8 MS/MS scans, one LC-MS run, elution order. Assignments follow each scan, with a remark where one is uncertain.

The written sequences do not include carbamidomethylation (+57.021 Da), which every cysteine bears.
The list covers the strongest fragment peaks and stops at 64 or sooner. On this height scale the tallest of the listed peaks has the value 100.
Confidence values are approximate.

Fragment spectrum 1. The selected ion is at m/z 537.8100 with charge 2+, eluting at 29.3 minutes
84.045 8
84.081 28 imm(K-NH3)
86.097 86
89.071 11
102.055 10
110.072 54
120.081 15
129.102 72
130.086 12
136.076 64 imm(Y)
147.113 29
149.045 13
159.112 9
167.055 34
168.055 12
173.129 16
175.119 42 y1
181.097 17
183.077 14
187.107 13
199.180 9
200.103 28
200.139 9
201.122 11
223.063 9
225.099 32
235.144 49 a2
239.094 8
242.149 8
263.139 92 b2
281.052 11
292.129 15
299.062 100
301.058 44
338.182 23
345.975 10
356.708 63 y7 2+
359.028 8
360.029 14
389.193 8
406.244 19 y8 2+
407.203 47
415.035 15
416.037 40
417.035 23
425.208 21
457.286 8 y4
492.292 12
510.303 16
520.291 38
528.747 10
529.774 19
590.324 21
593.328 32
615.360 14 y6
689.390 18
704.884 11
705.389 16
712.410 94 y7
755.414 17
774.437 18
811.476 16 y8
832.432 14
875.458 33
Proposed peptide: YVVPSAPGKR selected as M+1, 99%
Residues whose order the peaks leave open: Y1-V2, S5-A6, P7-K9

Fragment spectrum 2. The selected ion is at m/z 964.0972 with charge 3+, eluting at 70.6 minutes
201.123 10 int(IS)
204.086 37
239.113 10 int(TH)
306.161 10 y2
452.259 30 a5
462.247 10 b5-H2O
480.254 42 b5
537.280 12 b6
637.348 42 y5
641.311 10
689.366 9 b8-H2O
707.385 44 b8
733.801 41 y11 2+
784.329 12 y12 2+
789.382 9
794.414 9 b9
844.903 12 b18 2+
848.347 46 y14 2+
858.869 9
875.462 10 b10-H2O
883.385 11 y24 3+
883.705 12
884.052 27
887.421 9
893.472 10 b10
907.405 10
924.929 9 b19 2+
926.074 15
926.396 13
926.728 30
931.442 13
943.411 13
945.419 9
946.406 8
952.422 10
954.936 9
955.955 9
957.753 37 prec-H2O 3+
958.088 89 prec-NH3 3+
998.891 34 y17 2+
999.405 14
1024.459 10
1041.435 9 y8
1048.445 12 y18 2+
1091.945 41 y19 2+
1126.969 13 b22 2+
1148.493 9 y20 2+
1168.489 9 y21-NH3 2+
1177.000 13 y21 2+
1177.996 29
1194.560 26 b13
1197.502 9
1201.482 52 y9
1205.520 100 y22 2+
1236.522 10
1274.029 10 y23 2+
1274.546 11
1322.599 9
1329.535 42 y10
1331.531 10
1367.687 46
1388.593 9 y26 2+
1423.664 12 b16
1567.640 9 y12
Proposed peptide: IGATHGGISVGEDGATHQCCEDFALMR selected as M+1, 99%
Residues whose order the peaks leave open: G2-A3, G11-D13, G14-A15, C20-D22, F23-L25, M26-R27

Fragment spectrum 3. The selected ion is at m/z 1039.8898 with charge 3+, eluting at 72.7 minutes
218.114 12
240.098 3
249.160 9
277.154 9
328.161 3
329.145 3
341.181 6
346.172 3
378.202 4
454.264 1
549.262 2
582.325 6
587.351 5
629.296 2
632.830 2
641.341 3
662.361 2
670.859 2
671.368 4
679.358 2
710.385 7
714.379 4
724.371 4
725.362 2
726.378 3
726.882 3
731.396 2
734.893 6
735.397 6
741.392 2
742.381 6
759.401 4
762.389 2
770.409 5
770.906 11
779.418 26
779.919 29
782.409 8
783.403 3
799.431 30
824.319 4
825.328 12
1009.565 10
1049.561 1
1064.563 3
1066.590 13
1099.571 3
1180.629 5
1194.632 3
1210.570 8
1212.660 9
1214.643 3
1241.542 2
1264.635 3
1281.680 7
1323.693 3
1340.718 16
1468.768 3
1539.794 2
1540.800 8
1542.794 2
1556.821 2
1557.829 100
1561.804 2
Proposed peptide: no reliable match

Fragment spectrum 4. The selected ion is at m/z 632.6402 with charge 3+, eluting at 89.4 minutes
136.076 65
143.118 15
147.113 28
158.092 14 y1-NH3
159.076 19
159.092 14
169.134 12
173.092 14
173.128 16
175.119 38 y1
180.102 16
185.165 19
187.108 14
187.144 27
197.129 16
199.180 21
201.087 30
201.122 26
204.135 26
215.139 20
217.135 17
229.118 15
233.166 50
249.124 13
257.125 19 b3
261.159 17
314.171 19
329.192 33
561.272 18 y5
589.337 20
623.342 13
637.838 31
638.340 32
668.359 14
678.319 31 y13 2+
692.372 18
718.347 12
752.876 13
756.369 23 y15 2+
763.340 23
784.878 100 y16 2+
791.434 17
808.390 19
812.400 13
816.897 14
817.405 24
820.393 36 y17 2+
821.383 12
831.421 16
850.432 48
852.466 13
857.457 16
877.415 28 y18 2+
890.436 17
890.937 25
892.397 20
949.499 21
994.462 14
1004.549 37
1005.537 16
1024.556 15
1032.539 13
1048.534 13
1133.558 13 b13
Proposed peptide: AANAGGVAVSALEMAQNSGR with a sodium ion in place of a proton (+21.982 Da); the site is not settled, 30%; something unlisted, 70%

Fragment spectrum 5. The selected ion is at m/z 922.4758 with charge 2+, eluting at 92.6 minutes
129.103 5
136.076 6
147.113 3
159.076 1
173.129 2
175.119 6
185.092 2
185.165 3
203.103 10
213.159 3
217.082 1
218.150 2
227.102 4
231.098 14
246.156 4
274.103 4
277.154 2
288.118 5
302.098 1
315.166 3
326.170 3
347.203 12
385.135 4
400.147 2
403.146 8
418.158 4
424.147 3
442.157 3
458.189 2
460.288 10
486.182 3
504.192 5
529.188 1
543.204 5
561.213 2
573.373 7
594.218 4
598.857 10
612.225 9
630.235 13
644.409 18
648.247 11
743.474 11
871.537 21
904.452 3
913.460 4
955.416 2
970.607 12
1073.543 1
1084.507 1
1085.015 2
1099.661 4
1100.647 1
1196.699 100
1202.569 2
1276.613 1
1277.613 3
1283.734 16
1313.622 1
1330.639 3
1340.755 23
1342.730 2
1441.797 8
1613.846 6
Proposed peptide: no peptide assigned

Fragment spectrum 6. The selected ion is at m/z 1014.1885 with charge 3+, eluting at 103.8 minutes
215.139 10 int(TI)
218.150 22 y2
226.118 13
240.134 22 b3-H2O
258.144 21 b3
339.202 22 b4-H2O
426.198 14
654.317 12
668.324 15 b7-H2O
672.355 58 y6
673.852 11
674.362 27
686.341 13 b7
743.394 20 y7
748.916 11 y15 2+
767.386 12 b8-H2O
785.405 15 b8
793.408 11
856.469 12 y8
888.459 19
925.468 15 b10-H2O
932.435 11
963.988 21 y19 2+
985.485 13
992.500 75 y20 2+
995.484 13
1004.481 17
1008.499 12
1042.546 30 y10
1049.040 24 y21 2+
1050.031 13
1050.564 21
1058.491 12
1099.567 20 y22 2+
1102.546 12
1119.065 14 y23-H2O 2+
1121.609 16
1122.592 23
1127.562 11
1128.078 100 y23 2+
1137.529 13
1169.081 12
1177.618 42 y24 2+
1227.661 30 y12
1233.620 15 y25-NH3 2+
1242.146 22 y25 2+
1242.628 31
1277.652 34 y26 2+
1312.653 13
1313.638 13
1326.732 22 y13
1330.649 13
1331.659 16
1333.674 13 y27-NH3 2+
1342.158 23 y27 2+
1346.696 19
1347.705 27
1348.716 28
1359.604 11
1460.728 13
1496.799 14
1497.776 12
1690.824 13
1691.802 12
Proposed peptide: GISVEAEVGTIGGEEDGIVGKGELAPIEDAK selected as M+1, 99%
Residues whose order the peaks leave open: G1-S3, G13-D16, G17-I18, G20-K21, G22-E23, P26-D29, A30-K31

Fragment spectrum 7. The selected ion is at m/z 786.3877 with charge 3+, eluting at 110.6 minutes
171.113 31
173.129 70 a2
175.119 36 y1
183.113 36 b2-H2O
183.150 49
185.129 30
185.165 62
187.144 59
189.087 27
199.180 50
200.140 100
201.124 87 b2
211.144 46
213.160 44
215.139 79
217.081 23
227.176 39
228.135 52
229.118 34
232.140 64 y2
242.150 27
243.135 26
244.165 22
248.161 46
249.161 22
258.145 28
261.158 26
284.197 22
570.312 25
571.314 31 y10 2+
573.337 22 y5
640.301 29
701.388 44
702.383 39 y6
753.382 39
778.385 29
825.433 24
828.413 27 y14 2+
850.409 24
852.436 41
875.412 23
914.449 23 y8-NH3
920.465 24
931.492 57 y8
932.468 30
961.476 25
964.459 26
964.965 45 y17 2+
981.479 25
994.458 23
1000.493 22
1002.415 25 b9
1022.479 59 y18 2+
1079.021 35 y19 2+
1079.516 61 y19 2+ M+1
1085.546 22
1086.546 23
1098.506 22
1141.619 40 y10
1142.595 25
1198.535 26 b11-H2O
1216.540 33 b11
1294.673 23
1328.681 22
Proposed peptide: VTIDGTDYDITPITQEIIDGR with a sodium ion in place of a proton (+21.982 Da) (unlocalised), 90%

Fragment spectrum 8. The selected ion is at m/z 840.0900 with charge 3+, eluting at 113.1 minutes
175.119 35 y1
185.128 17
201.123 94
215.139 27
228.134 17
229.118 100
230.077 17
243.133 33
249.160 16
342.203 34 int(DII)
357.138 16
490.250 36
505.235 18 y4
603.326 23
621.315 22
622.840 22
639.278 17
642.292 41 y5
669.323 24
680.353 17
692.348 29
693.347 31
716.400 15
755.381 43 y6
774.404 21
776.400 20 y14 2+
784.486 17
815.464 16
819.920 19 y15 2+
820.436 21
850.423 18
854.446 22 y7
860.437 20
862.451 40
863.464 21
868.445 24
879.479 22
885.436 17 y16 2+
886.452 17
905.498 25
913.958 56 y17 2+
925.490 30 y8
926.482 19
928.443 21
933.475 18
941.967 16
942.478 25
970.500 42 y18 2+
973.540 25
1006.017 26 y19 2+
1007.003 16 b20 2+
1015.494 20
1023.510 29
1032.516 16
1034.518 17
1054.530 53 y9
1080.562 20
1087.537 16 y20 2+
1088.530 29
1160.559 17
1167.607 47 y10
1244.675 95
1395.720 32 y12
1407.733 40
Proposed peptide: GATNYAIGMSGVDIIEAVLHDTNR selected as M+1, 98%
Residues whose order the peaks leave open: G1-N4, G11-V12, D13-I14, D21-N23

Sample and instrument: Digested with trypsin.